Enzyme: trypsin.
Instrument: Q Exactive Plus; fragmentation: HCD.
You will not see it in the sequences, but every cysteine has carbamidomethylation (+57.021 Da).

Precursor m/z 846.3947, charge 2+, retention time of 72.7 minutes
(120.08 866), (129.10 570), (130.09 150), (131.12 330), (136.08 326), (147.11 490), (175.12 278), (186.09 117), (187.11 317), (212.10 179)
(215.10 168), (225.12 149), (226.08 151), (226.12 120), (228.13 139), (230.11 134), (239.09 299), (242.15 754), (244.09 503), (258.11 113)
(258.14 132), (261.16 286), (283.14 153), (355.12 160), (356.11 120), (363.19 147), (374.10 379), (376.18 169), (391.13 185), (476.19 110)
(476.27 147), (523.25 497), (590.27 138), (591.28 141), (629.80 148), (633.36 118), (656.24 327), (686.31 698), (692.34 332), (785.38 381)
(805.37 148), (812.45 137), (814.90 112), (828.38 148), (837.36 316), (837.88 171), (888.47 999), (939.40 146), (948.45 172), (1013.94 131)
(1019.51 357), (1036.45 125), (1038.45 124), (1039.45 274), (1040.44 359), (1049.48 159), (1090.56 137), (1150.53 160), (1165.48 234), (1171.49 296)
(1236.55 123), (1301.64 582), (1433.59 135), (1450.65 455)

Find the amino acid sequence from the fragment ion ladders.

The neutral mass is 1690.775 Da for the 2+ precursor at m/z 846.3947.

y-ion ladder, read starting at the C-terminus, from H2O plus a proton (19.018):
y1 147.11: +128.09 = K
y2 261.16: +114.05 = N
y3 376.18: +115.02 = D
y4 523.25: +147.07 = F
y5 686.31: +163.06 = Y
y6 785.38: +99.07 = V
y7 948.45: +163.07 = Y
y8 1049.48: +101.03 = T
y9 1150.53: +101.05 = T
y(n) 1450.65: +300.12 = a gap that may be H + Y, or N + W (this step gives no order)
From the end of the y ladder to the whole peptide (MH+): 241.13 = a gap that may be L/I + Q (this step gives no order)

That gives [gap 241.13][gap 300.12]TTYVYFDNK; these steps do not settle the rest.

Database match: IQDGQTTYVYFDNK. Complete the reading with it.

241.13 = IQ (calculated 241.143)
300.12 = DGQ (calculated 300.107)
The peptide's calculated mass is 1690.784 Da.

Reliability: 90%
Ion assignments:
immonium F	120.08
b2	242.15
y5	686.31
y1-H2O	129.10
y4	523.25
y1	147.11
y12	1450.65
y6	785.38
immonium Y	136.08
y2	261.16
y7	948.45
parent-NH3²⁺	837.88
y3	376.18
y9	1150.53
y8	1049.48
y1-NH3	130.09
b2-NH3	225.12
Likely interfering peptide: QDM[Oxidation]PNAMPVSELTDK, charge 2, m/z 846.38; its peaks: b2 244.09, y3 363.19, b3 391.13, y4 476.27, y6 692.34, y8 888.47, y9 1019.51, y12 1301.64